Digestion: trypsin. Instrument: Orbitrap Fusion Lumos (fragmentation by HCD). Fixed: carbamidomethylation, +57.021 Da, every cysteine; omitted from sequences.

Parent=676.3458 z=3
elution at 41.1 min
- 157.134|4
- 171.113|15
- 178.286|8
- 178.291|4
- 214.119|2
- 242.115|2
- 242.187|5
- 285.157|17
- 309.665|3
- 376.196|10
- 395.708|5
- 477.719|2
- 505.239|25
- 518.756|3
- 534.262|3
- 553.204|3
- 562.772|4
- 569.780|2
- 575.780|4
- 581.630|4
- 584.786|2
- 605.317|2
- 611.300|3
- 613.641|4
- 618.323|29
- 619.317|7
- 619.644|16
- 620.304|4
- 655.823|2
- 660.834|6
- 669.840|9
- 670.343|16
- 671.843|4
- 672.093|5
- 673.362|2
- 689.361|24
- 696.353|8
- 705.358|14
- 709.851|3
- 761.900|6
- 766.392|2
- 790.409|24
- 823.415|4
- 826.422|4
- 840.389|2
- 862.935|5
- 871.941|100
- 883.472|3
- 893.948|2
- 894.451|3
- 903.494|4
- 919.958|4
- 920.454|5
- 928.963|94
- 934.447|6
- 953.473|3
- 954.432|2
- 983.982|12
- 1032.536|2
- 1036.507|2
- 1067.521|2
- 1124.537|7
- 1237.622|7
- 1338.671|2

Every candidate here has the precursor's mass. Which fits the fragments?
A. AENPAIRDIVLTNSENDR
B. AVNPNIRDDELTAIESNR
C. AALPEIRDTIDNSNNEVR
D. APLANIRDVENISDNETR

B. How many b and y ions match? 0 for A, 25 for B, 0 for C and 0 for D.

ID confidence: high
Labelled peaks: b2 (171.113); int VN (214.119); b3 (285.157); y5(2+) (309.665); y3 (376.196); y7(2+) (395.708); y4 (505.239); b10(2+) (562.772); y15(3+) (581.630); y5 (618.323); b11(2+) (619.317); y16(3+) (619.644); b12-H2O(2+) (660.834); b12(2+) (669.840); p-H2O(3+) (670.343); y6 (689.361); b13-H2O(2+) (696.353); b13(2+) (705.358); y12(2+) (709.851); b14(2+) (761.900); y13(2+) (766.392); y7 (790.409); y14(2+) (823.415); b15(2+) (826.422); y15-H2O(2+) (862.935); y15(2+) (871.941); y8 (903.494); y16-H2O(2+) (919.958); y16-NH3(2+) (920.454); y16(2+) (928.963); y9 (1032.536); b10 (1124.537); b11 (1237.622); b12 (1338.671)